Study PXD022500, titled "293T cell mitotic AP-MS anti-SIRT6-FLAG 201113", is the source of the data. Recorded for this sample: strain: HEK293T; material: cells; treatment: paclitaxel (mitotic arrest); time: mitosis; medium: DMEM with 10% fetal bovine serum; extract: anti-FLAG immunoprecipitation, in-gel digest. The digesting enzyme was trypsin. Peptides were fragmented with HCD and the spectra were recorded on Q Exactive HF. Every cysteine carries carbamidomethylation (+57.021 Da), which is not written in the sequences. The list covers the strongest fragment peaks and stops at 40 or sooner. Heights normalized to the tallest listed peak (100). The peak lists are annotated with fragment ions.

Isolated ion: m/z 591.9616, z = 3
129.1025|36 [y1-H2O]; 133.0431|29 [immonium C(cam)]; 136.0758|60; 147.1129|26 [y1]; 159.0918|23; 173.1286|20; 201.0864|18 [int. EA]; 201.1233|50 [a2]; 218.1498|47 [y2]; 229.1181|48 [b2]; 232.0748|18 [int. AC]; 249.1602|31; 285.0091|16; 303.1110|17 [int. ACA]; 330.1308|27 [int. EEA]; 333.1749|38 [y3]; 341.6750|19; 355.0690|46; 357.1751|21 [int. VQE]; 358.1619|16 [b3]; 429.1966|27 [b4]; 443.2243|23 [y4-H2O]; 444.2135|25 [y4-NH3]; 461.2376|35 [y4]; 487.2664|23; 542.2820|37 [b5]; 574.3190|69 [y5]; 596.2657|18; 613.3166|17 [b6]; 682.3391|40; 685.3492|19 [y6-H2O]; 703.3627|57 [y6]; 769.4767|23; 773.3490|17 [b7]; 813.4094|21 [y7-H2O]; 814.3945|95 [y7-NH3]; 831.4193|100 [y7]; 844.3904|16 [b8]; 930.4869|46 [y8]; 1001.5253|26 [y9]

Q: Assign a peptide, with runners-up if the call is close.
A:
1. VEEALACAVQELQDAK (0.99)

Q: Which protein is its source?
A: FYVE and coiled-coil domain-containing protein 1 (FYCO1, Q9BQS8), residues 922 to 937.

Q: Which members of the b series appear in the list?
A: b2, b3, b4, b5, b6, b7 and b8.

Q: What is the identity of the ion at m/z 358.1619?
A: m/z 358.1619 is identified as b3, representing the first 3 residues (VEE), charge 1+.

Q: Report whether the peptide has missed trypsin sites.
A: No site was missed.